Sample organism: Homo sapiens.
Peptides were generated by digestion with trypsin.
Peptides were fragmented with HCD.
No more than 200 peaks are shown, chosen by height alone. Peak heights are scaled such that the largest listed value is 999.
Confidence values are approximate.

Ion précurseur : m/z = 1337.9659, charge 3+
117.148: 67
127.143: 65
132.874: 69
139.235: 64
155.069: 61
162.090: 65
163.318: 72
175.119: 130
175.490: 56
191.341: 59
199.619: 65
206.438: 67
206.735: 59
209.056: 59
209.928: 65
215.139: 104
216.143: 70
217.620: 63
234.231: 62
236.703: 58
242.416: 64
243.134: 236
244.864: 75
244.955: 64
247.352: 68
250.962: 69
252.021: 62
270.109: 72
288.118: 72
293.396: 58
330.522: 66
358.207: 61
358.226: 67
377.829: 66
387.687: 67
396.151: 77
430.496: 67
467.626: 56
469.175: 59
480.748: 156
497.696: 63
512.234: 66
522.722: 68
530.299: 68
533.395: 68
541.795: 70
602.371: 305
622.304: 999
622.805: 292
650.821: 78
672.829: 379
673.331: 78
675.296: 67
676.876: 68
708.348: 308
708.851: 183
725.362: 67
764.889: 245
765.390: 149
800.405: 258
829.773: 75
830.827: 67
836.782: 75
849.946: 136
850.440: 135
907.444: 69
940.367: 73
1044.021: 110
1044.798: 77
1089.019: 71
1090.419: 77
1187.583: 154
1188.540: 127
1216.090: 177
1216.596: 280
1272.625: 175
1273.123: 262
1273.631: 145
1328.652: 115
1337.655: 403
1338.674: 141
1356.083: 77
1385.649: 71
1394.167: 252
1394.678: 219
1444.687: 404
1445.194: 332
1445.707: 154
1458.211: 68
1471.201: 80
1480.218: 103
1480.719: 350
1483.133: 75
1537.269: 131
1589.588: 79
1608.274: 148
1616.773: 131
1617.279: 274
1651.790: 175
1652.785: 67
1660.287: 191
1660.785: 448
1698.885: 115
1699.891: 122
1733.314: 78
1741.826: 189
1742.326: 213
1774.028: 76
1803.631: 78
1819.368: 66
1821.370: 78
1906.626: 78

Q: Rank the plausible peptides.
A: {"LEEGTYSC[Carbamidomethyl]LATNELGSAESSVDVALATPGEGGEDTLGRR": "very strong, 99%"}

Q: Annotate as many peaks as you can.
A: 175.12 is y1 +R; 602.37 is y5; 480.75 is y9++; 622.30 is y12++ +PGE; 672.83 is y13++ +T; 708.35 is y14++ +A; 764.89 is y15++ +L; 800.41 is y16++ +A; 1698.89 is y17 +V; 849.95 is y17++; 907.44 is y18++ +D; 1044.02 is y21++ +SSV; 1187.58 is y24++ +SAE; 1216.09 is y25++ +G; 1272.63 is y26++ +L; 1394.17 is y28++ +NE; 1444.69 is y29++ +T; 1480.22 is y30++ +A; 1616.77 is y32++ +C[Carbamidomethyl]L; 1660.29 is y33++ +S; 1741.83 is y34++ +Y; 243.13 is b2 +LE; 940.37 is b8; 1328.65 is y27-NH3++; 1385.65 is y28-NH3++; 1471.20 is y30-H2O++; 1608.27 is y32-NH3++; 1651.79 is y33-NH3++; 1733.31 is y34-NH3++; 512.23 is b5-H2O; 675.30 is b6-H2O; 215.14 is a2; 270.11 is int. EGT-H2O; 288.12 is int. EGT; 622.81 is y12++ isotope; 673.33 is y13++ isotope; 708.85 is y14++ isotope; 765.39 is y15++ isotope; 850.44 is y17++ isotope; 1216.60 is y25++ isotope; 1273.12 is y26++ isotope; 1273.63 is y26++ 2nd isotope; 1394.68 is y28++ isotope; 1445.19 is y29++ isotope; 1445.71 is y29++ 2nd isotope; 1480.72 is y30++ isotope; 1617.28 is y32++ isotope; 1660.79 is y33++ isotope; 1699.89 is y17 isotope; 1742.33 is y34++ isotope

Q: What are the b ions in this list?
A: b2 and b8.

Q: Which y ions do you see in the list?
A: y1, y5, y9, y12, y13, y14, y15, y16, y17, y18, y21, y24, y25, y26, y28, y29, y30, y32, y33 and y34.

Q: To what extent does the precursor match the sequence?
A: +2.7 ppm, based on a calculated m/z of 1337.9623.

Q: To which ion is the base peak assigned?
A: The identity of the m/z 622.304 peak is y12++: the last 12 residues (PGEGGEDTLGRR), charge 2+.